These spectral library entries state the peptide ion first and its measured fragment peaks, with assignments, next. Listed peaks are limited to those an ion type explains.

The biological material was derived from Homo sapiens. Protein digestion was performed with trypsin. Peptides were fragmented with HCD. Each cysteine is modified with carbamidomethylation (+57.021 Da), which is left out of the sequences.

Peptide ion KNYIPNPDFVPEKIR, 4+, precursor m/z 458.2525
(642.391,100.0) y5
(519.291,51.6) b4
(136.075,42.6) Imm-Y
(213.086,41.9) int. PD
(120.081,41.8) Imm-F
(550.807,36.4) y9++
(212.102,35.8) int. PN
(360.154,34.2) int. PDF
(502.272,26.1) b4-NH3
(175.118,24.7) y1
(367.539,23.8) y9+++
(321.700,21.7) y5++
(406.209,17.9) b3
(741.460,14.4) y6
(263.102,13.1) int. DF
(288.202,12.5) y2
(416.295,12.3) y3
(491.295,12.3) a4
(888.520,11.7) y7
(197.127,11.6) int. VP
(391.195,11.3) int. NYI
(185.091,10.3) int. PD-CO
(102.055,10.1) Imm-E
(243.142,9.6) b2
(388.196,9.5) b3-H2O
(501.281,9.4) b4-H2O
(545.336,9.1) y4
(389.180,5.0) b3-NH3
(1100.598,4.8) y9
(444.765,4.7) y7++
(493.277,4.7) y8-H2O++
Confidence: 99%